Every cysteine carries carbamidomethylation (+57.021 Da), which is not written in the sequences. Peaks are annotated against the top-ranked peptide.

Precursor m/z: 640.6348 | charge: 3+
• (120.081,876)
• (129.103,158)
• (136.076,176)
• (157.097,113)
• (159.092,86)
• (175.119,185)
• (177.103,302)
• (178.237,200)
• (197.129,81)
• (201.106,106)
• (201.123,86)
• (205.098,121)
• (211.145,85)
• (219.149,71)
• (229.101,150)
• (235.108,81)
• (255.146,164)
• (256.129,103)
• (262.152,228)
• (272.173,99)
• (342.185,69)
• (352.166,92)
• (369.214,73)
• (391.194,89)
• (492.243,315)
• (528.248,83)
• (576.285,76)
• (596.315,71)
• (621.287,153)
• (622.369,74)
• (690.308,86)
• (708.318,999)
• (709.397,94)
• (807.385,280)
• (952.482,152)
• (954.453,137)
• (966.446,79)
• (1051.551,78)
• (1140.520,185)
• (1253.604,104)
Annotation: 175.119 (y1), 262.152 (y2), 391.194 (y3), 492.243 (y4), 621.287 (y5), 708.318 (y6), 807.385 (y7), 954.453 (y8), 1140.520 (y10), 1253.604 (y11), 205.098 (b2), 352.166 (b3), 966.446 (b9), 690.308 (y6-H2O), 177.103 (a2), 201.106 (int PM-CO), 229.101 (int PM), 235.108 (int FS), 342.185 (int PML), 528.248 (int PMLGE), 120.081 (immonium F)
Possible peptides:
1. GFFSPMLGEFVSETESR (confidence 99%)
Mods: none
Chemical formula: C86H126N20O28S
Calculated mass: 1918.8771 Da
Bond coverage: 12 of 16
Protein match: Fibrinogen alpha chain (FGA, P02671)
Organism: Homo sapiens
Residues whose order the peaks leave open: G1-F2, S4-M6, G8-E9

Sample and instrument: The sample was sourced from Homo sapiens. Recorded for this sample: material: nucleus pulposus; treatment: ex vivo explant culture with heavy arginine and lysine in hypoxia (1% oxygen); time: 7 days; medium: arginine- and lysine-free alpha-MEM with 10% dialysed FBS, Arg6 and Lys4. The proteins underwent trypsin digestion. The spectra come from Orbitrap Fusion Lumos, and fragmentation was by HCD.